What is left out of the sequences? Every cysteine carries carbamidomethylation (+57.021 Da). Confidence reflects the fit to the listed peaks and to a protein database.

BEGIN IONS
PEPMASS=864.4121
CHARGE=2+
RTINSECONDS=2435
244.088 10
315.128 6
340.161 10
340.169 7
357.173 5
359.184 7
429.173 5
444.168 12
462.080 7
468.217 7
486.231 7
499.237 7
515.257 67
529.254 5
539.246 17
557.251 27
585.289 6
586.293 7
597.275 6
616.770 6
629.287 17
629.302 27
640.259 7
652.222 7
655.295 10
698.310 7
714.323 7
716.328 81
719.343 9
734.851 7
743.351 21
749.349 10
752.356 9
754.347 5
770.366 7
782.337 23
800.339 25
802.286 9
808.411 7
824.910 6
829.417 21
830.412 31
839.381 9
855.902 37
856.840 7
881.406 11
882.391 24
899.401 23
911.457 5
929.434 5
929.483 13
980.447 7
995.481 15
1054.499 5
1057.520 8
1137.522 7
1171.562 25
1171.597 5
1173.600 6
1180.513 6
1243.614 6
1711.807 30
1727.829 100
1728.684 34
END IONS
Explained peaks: int NEA at 315.128, b3 at 357.173, int NEAN at 429.173, int EANE at 444.168, b4-H2O at 468.217, y4 at 515.257, b5-H2O at 539.246, b5 at 557.251, y10^2 at 586.293, y5 at 629.302, y6-H2O at 698.310, y6 at 716.328, y13-NH3^2 at 734.851, y13^2 at 743.351, b7-H2O at 782.337, b7 at 800.339, y7 at 829.417, p-NH3^2 at 855.902, b8-H2O at 881.406, b8-NH3 at 882.391, b8 at 899.401, y8-NH3 at 911.457, b9-NH3 at 995.481, y9 at 1057.520, y10 at 1171.562
Likeliest peptide: EINEANEVLSNPENR
Estimated probability: 99%
Modifications: none
Theoretical neutral mass: 1726.8122 Da
Backbone bonds with an ion: 9 of 14
Observed mass: 1726.810 Da
Order taken from the database: E1-I2, E4-A5, P12-R15

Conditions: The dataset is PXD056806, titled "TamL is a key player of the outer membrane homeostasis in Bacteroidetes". Species of origin: Flavobacterium johnsoniae. Sample conditions: medium: CYE medium. The protease used was trypsin. The instrument was timsTOF Pro.